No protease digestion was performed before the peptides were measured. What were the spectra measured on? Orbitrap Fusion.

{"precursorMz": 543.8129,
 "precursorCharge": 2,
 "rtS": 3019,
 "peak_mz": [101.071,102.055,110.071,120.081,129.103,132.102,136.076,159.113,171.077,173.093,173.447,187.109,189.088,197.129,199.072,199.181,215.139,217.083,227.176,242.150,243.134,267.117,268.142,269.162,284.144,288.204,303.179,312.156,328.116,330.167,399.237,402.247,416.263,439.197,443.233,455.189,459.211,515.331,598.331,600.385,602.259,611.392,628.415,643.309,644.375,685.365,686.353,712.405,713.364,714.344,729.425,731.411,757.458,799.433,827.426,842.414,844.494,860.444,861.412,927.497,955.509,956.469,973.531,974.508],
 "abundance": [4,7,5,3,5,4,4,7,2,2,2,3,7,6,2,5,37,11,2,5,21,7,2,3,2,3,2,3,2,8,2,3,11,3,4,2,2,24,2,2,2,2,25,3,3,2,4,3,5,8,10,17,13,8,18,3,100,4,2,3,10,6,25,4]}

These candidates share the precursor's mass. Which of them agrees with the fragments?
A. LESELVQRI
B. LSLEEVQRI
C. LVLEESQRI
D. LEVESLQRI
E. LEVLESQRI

A
Matching b and y ions: 11 for A, 8 for B, 6 for C, 8 for D and 8 for E.

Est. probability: 0.99
Ions assigned: 101.071 [immonium Q] | 102.055 [immonium E] | 132.102 [y1] | 189.088 [internal-ES-28] | 199.072 [internal-ES-18] | 215.139 [a2] | 217.083 [internal-ES] | 243.134 [b2] | 288.204 [y2] | 312.156 [b3-18] | 330.167 [b3] | 399.237 [y3-17] | 416.263 [y3] | 459.211 [b4] | 515.331 [y4] | 611.392 [y5-17] | 628.415 [y5] | 757.458 [y6] | 844.494 [y7] | 973.531 [y8]